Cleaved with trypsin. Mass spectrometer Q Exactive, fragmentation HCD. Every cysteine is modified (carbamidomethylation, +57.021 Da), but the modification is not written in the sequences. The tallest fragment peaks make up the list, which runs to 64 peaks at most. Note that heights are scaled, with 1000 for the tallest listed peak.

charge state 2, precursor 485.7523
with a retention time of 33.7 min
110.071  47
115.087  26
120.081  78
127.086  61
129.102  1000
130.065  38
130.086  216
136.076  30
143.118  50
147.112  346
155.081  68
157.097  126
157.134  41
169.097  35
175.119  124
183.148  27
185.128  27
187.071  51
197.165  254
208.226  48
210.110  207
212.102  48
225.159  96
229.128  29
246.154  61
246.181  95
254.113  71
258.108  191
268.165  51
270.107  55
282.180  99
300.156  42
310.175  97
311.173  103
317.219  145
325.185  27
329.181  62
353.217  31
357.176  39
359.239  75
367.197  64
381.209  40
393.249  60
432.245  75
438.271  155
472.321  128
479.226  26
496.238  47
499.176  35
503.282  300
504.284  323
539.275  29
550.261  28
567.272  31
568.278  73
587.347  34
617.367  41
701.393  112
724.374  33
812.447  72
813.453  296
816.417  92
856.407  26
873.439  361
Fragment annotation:
175.119	y1
246.154	y2
359.239	y3
472.321	y4
587.347	y5
701.393	y6
816.417	y7
873.439	y8
155.081	b2
270.107	b3
499.176	b5
229.128	y2-NH3
856.407	y8-NH3
127.086	a2
Peptide call: PGDNDLLAR
Certainty: near certain, 99%
Mods: none; Elemental formula: C40H67N13O15; Calculated mass: 969.4880 Da; Matched intensity: 19%; Backbone bonds with an ion: 8 of 8; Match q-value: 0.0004; Residues whose order the peaks leave open: none